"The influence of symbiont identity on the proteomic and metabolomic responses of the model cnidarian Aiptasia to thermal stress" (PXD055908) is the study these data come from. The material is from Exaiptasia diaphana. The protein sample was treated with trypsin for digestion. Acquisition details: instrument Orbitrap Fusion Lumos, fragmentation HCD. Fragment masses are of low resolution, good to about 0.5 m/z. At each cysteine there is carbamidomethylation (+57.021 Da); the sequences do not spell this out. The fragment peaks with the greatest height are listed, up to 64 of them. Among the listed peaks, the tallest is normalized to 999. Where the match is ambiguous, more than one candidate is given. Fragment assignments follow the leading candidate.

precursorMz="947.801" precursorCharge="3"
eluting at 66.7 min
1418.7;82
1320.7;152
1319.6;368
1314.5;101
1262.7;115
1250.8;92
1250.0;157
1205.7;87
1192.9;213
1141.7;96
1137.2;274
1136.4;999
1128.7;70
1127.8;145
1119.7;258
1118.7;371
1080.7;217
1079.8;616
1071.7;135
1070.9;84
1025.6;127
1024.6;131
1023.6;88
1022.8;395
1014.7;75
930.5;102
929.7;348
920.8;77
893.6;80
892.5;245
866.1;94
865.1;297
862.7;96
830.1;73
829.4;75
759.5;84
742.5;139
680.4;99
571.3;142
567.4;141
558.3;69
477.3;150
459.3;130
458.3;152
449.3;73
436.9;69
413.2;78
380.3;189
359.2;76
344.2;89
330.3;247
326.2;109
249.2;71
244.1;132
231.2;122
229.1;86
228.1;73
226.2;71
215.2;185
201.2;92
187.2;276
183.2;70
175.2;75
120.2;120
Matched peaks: y_1 +R = 175.2, y_3 +PS = 359.2, y_6 +PFR = 759.5, y_6^2 = 380.3, y_7^2 +I = 436.9, y_14^2 = 829.4, y_15^2 +A = 865.1, y_16^2 +E = 929.7, y_17^2 +W = 1022.8, y_18^2 +N = 1079.8, y_19^2 +L = 1136.4, y_20^2 +I = 1192.9, y_21^2 +N = 1250.0, y_22^2 +E = 1314.5, b_2 +DV = 215.2, b_3 +E = 344.2, b_4 +N = 458.3, b_5 +I = 571.3, y_2-18 = 244.1, y_6-17 = 742.5, b_3-18 = 326.2, b_15-18^2 = 862.7, a_2 = 187.2, immonium F = 120.2
Top candidate: DVENILNWEANQNSNVEIPFRPSR
Match confidence: 99%
Modified residues: none | Calculated monoisotopic mass: 2840.3842 Da | Stretches of unproven order: D1-V2, N11-E17, P19-R21, P22-S23